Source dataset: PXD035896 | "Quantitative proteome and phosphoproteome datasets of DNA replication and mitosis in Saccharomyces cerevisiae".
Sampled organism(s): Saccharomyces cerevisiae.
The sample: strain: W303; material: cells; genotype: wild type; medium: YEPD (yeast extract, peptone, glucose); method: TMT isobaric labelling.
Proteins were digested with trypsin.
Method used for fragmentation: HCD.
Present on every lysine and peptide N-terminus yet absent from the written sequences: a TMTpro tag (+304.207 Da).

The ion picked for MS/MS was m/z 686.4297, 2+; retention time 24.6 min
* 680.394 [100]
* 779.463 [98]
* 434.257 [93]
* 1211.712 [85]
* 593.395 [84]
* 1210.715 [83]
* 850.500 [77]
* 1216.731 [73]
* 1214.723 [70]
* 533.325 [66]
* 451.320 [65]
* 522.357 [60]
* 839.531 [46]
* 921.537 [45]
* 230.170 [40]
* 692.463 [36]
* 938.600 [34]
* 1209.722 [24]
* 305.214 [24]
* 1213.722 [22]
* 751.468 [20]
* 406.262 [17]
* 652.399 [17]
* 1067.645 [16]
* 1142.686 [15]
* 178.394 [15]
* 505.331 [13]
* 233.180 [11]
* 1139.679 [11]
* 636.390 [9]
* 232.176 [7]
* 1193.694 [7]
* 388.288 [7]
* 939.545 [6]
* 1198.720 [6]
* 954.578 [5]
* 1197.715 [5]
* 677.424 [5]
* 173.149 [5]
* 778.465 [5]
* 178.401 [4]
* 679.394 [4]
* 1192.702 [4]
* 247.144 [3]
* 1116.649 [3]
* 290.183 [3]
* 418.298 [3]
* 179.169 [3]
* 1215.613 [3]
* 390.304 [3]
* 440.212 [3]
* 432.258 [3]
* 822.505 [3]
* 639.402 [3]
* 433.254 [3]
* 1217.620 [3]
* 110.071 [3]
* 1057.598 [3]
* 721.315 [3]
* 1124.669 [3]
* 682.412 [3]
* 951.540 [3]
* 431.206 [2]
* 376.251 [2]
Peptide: EVFVAAK (confident)
Monoisotopic mass: 1370.8419 Da; Precursor mass error: +2.2 ppm; Explained intensity: 61%; Bond coverage: 6 of 6; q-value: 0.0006; Source protein: Glutaredoxin-2 (GRX2, P17695); Taxon: Saccharomyces cerevisiae
Interpreted peaks:
ion	m/z
int VF	247.144
tag ion	305.214
a_1	406.262
b_1	434.257
y_1	451.320
a_2	505.331
y_2	522.357
b_2	533.325
y_3	593.395
a_3	652.399
precursor-H2O(2+)	677.424
b_3	680.394
y_4	692.463
a_4	751.468
b_4	779.463
y_5-NH3	822.505
y_5	839.531
b_5	850.500
b_6	921.537
y_6	938.600